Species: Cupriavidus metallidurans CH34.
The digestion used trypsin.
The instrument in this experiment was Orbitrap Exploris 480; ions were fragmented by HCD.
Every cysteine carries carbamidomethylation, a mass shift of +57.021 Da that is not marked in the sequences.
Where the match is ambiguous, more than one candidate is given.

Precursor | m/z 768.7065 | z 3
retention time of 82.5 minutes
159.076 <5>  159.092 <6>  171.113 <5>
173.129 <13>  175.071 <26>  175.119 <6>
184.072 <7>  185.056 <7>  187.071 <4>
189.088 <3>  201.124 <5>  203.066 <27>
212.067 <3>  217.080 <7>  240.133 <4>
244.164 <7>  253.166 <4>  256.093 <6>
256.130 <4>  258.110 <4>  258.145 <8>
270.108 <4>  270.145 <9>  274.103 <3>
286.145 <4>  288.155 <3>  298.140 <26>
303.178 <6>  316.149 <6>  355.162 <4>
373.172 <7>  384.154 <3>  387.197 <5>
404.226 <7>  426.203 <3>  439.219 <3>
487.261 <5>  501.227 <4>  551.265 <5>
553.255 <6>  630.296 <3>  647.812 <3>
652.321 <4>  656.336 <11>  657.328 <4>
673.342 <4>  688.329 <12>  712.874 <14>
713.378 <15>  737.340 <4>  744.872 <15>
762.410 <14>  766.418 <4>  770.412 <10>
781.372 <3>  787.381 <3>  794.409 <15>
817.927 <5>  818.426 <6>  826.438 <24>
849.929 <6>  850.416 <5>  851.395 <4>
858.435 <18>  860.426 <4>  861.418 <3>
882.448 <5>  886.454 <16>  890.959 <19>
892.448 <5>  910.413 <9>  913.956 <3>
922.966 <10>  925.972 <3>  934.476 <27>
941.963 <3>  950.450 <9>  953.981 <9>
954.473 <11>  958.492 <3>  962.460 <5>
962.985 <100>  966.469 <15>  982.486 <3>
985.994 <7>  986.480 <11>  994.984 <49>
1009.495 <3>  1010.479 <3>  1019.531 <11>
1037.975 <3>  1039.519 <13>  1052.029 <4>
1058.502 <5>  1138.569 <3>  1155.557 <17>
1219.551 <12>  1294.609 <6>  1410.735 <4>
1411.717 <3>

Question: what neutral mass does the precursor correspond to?
The expression (m/z − 1.00728) × 3 evaluates to 2303.098 Da.

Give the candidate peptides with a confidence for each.
DSLGSEQVIRPGDVNWM(+15.99)TAGR 99%

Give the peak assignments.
{"962.985": "y18-CH4SO 2+", "994.984": "y18 2+", "203.066": "b2", "934.476": "y17-CH4SO 2+", "175.071": "a2", "298.140": "b3-H2O", "826.438": "y15-CH4SO 2+", "890.959": "y16-CH4SO 2+", "858.435": "y15 2+", "1155.557": "y11-CH4SO", "886.454": "y8-CH4SO", "713.378": "y13-CH4SO 2+ M+1", "794.409": "y14 2+", "966.469": "y17 2+", "744.872": "y13 2+", "712.874": "y13-CH4SO 2+", "762.410": "y14-CH4SO 2+", "1219.551": "y11", "688.329": "y12 2+", "986.480": "y18-NH3 2+", "656.336": "y12-CH4SO 2+", "922.966": "y16 2+", "950.450": "y8", "258.145": "int. SLG", "185.056": "b2-H2O", "373.172": "b4", "404.226": "y4", "159.092": "immonium W", "175.119": "y1", "303.178": "y3", "849.929": "y15-NH3 2+", "256.093": "int. GSE-H2O", "316.149": "b3", "487.261": "y5-CH4SO", "551.265": "y5", "387.197": "y4-NH3", "1058.502": "y10-CH4SO", "673.342": "y6-CH4SO", "737.340": "y6", "355.162": "b4-H2O", "270.108": "int. PGD", "240.133": "int. SLG-H2O", "851.395": "y7", "787.381": "y7-CH4SO", "274.103": "int. GSE", "288.155": "a3", "913.956": "y16-H2O 2+"}

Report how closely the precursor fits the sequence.
The computed m/z is 768.7061; the error is therefore +0.5 ppm.

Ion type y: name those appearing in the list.
y1, y3, y4, y5, y6, y7, y8, y11, y12, y13, y14, y15, y16, y17 and y18.

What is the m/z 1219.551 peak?
That peak, m/z 1219.551, is y11: the last 11 residues (PGDVNWMTAGR), charge 1+.